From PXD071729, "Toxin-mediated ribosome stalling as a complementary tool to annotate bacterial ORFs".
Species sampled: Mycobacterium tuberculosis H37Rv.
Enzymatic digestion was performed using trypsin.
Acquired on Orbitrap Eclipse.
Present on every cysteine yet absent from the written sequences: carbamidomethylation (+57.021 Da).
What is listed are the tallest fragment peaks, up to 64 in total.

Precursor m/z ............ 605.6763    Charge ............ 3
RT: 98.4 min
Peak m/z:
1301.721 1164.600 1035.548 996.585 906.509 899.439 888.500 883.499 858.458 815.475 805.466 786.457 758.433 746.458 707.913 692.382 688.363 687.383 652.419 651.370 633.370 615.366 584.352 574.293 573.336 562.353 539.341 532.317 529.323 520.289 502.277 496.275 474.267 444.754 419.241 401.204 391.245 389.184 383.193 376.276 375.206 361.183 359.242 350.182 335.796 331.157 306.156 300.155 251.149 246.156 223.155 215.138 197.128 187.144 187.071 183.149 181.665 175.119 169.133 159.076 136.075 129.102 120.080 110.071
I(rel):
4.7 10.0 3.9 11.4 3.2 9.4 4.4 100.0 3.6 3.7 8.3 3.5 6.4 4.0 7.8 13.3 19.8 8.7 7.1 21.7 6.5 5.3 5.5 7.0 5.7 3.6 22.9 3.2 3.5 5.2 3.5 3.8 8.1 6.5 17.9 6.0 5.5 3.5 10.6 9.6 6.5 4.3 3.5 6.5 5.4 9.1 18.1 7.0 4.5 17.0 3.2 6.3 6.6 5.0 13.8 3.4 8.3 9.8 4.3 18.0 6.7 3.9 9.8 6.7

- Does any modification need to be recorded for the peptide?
  No, none to report.

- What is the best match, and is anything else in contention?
  DALTLPAHIPVINVDAR 99%

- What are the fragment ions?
  175.12 y1+; 246.16 y2+; 361.18 y3+; 574.29 y5+; 687.38 y6+; 883.50 y8+; 996.59 y9+; 1301.72 y12+; 651.37 y12++; 707.91 y13++; 758.43 y14++; 187.07 b2+; 300.16 b3+; 401.20 b4+; 383.19 b4-H2O+; 496.28 b5-H2O+; 159.08 a2+; 169.13 internal PV-CO; 187.14 internal LT-CO; 197.13 internal PV; 215.14 internal LT; 223.16 internal HI-CO; 251.15 internal HI; 306.16 internal PAH; 419.24 internal LPAH; 615.37 internal PAHIPV; 110.07 immonium H
Probably co-isolated: IAILDETDSGLDVDALR, 3+, precursor 605.98. Ions: 359.24 y3+; 474.27 y4+; 573.34 y5+; 688.36 y6+